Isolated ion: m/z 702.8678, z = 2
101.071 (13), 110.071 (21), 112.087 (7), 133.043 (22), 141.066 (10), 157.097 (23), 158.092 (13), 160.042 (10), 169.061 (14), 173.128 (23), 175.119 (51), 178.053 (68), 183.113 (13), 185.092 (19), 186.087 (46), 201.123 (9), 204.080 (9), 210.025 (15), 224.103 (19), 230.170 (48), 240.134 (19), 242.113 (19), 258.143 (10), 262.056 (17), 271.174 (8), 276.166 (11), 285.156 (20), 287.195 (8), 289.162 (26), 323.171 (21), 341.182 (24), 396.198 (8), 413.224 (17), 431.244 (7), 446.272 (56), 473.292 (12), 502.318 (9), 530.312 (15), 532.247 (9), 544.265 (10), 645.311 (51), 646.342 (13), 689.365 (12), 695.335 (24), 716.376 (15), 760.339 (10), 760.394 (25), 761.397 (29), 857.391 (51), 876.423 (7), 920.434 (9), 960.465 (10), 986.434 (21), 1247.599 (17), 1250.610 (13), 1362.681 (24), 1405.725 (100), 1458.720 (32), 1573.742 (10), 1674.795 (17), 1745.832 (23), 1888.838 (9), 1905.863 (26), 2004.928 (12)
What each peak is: immonium R-NH3 at 112.09, y1-NH3 at 158.09, y1 at 175.12, cleaved tag at 230.17, y2-NH3 at 271.17, b1 at 287.20, b3 at 431.24, y4 at 446.27, a4 at 502.32, b4 at 530.31, b6 at 716.38, y8 at 760.39
Top hit: [TMT6plex]-GSGVN[Deamidated]AAGDGTIR, 0.99
Elemental formula: C54[13C]4H98N17[15N]O22; Explained intensity: 20%; Backbone bonds with an ion: 7 of 12; Precursor neutral mass: 1403.721 Da; Stretches of unproven order: S2-G3, A7-D9, G10-I12

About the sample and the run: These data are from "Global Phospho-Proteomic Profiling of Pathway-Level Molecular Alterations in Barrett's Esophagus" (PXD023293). Organism: Homo sapiens. Recorded for this sample: material: esophageal biopsy; multiplexed: Barrett's esophagus, paired adjacent normal and non-Barrett's control biopsies. The peptides come from proteins digested with trypsin. Run on Q Exactive HF-X. Fragment peaks have been charge-reduced to 1+ wherever their charge could be determined.